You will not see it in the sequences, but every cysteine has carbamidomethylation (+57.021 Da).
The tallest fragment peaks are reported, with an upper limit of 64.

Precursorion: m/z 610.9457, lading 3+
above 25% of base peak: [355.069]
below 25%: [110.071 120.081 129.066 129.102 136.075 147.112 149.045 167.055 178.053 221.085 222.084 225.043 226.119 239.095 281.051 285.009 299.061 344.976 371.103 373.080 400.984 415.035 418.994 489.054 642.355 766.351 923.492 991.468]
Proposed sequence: EQVMQHMHDNLTGYK [toss-up, 60%]
Precursor neutral mass: 1829.815 Da
Fragment assignments: 110.071 [H immonium], 129.102 [y1-H2O], 136.075 [Y immonium], 147.112 [y1]

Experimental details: The proteins had been digested by trypsin. Measured on Orbitrap Fusion. Fragments with a clear isotope pattern were recalculated as singly charged ions.